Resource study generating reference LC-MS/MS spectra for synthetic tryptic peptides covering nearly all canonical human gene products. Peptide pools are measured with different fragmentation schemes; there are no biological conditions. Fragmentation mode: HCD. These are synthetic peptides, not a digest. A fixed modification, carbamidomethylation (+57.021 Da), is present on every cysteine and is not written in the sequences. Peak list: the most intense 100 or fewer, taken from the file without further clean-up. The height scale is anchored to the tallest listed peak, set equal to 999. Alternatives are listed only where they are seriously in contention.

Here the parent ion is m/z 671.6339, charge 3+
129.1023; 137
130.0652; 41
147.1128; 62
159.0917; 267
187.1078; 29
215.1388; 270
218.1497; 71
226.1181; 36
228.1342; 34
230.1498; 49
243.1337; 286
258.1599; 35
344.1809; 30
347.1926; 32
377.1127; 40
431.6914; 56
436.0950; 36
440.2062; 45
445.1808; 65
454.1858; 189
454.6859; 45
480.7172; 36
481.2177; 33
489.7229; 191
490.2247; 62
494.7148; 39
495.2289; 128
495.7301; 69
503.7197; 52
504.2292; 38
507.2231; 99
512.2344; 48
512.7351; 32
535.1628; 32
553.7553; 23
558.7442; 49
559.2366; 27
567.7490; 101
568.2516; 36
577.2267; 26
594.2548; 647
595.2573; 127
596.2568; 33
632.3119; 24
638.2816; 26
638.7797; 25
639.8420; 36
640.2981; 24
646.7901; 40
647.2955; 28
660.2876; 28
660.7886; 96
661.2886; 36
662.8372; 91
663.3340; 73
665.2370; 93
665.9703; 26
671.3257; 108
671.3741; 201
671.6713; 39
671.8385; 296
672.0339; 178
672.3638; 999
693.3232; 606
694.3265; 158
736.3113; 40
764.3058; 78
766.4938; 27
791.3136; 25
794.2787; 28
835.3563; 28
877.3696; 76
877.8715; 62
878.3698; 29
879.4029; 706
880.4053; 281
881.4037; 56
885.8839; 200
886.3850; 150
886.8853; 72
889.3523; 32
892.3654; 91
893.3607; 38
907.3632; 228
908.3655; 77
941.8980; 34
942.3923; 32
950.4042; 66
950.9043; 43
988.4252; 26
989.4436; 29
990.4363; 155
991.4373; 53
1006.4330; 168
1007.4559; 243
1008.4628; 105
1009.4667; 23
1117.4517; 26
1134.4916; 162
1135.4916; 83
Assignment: LETKCCDVQWVSCEAK - high, 99%
Molecular formula: C83H133N23O29S3
Calculated mass: 2011.8802 Da
Bond coverage: 13 of 15
Peak assignments: y1-H2O = 129.1023, y1 = 147.1128, W immonium = 159.0917, internal-VS = 187.1078, a2 = 215.1388, y2 = 218.1497, internal-VQ = 228.1342, internal-TK = 230.1498, b2 = 243.1337, b3 = 344.1809, y3 = 347.1926, internal-SCE = 377.1127, y7-NH3^2+ = 431.6914, internal-CCD = 436.0950, y7^2+ = 440.2062, b7-H2O^2+ = 445.1808, b7^2+ = 454.1858, b7^2+ M+1 = 454.6859, b8-H2O^2+ = 494.7148, y8-H2O^2+ = 495.2289, y8-H2O^2+ M+1 = 495.7301, b8^2+ = 503.7197, y8^2+ = 504.2292, y4 = 507.2231, internal-CCDV = 535.1628, b9-H2O^2+ = 558.7442, b9-NH3^2+ = 559.2366, b9^2+ = 567.7490, b9^2+ M+1 = 568.2516, y5-NH3 = 577.2267, y5 = 594.2548, y5 M+1 = 595.2573, y5 M+2 = 596.2568, b5 = 632.3119, b10^2+ = 660.7886, b10^2+ M+1 = 661.2886, y6 = 693.3232, y6 M+1 = 694.3265, y13^2+ = 835.3563, y14-NH3^2+ = 877.3696, y14-NH3^2+ M+1 = 877.8715, y14-NH3^2+ M+2 = 878.3698, y7 = 879.4029, y7 M+1 = 880.4053, y7 M+2 = 881.4037, y14^2+ = 885.8839, y14^2+ M+1 = 886.3850, y14^2+ M+2 = 886.8853, b7-H2O = 889.3523, b7 = 907.3632, b7 M+1 = 908.3655, y15-NH3^2+ = 941.8980, y15-NH3^2+ M+1 = 942.3923, y15^2+ = 950.4042, y15^2+ M+1 = 950.9043, b8-H2O = 988.4252, y8-H2O = 989.4436, y8-NH3 = 990.4363, y8-NH3 M+1 = 991.4373, b8 = 1006.4330, y8 = 1007.4559, y8 M+1 = 1008.4628, y8 M+2 = 1009.4667, b9 = 1134.4916, b9 M+1 = 1135.4916